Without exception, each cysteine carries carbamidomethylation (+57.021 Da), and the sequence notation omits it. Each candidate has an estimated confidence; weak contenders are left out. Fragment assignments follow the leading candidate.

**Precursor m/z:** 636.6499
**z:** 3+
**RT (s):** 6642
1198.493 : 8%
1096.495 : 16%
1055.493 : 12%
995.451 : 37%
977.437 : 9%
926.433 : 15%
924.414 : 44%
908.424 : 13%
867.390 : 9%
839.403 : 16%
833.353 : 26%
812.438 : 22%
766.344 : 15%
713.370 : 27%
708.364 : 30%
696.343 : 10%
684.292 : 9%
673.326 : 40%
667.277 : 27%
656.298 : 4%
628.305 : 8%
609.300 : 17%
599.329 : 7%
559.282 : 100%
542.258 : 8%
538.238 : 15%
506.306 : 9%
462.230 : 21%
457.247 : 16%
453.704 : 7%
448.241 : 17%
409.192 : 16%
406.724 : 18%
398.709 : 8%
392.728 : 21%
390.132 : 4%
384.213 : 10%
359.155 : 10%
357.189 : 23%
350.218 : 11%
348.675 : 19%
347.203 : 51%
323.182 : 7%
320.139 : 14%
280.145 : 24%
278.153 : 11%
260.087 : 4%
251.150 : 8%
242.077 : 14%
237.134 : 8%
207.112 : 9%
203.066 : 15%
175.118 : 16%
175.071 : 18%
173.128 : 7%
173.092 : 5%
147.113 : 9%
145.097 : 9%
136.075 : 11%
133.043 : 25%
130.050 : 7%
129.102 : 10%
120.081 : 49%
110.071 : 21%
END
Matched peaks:
- 147.113: y1
- 278.153: y2
- 409.192: y3
- 538.238: y4
- 667.277: y5
- 766.344: y6
- 867.390: y7
- 924.414: y8
- 995.451: y9
- 1096.495: y10
- 323.182: b3
- 599.329: b5
- 713.370: b6
- 357.189: b6++
- 812.438: b7
- 406.724: b7++
- 457.247: b8++
- 129.102: y1-H2O
- 453.704: y8-H2O++
- 977.437: y9-H2O
- 696.343: b6-NH3
- 348.675: b6-NH3++
- 448.241: b8-H2O++
- 390.132: int EEM
- 110.071: immonium H
- 136.075: immonium Y
First choice: KGHYLNVTAGTVEEMMK
Confidence: 99%
Molecular formula: C82H134N22O26S2
Monoisotopic mass: 1906.9281 Da
Explained intensity: 39%
Backbone bonds with an ion: 13 of 16
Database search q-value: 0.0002

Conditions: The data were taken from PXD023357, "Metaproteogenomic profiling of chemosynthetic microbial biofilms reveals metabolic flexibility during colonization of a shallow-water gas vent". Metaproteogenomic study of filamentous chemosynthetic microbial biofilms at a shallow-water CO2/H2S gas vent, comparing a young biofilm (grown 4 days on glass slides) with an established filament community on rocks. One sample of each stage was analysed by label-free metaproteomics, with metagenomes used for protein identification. The sample: organism: microbial mat metagenome (Epsilon- and Gammaproteobacteria); material: filamentous microbial biofilm; setting: shallow-water marine gas vent, about 3 m depth; extract: total protein, Laemmli buffer and urea, in-gel trypsin digest; method: label-free nanoLC-MS/MS, C18, Q Exactive HF, data-dependent acquisition. The proteins were cleaved with trypsin.